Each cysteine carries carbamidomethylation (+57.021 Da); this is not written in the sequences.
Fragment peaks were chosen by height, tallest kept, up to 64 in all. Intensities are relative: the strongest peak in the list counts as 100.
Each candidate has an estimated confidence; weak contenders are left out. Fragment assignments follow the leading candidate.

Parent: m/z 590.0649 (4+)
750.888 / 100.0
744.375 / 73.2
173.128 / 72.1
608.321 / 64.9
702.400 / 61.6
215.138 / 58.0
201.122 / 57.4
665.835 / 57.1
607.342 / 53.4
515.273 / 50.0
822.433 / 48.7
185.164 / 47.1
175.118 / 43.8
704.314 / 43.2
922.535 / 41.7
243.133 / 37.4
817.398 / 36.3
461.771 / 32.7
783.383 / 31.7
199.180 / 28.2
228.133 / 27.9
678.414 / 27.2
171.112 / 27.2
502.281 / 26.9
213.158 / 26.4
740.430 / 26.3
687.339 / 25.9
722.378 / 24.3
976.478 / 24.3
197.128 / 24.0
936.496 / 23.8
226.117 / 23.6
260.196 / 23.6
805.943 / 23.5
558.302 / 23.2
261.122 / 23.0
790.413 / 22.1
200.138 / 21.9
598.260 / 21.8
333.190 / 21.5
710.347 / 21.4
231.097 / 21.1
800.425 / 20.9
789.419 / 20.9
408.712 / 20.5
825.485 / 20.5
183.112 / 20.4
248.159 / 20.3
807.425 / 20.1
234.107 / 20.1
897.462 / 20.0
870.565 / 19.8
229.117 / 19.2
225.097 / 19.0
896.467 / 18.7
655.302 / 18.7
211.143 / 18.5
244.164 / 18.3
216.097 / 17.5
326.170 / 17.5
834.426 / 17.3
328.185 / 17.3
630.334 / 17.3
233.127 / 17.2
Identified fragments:
175.118,y1 +R
515.273,y9(2+)
608.321,y11(2+) +SV
665.835,y12(2+) +D
722.378,y13(2+) +L
750.888,y14(2+) +G
807.425,y15(2+) +L
630.334,b5
744.375,b6 +N
896.467,b8-H2O
897.462,b8-NH3
First choice: RPFTQNLGLDSVGIELDNRGR
Confidence: 99%
Close rivals: none
Chemical formula: C100H165N33O33; Error: +2.4 ppm; Explained intensity: 25%; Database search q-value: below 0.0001; Precursor neutral mass: 2356.230 Da; Order taken from the database: R1-Q5, S11-V12, G13-G20

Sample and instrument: Biological source: Sparus aurata. Digest: trypsin. The spectra were recorded on Q Exactive.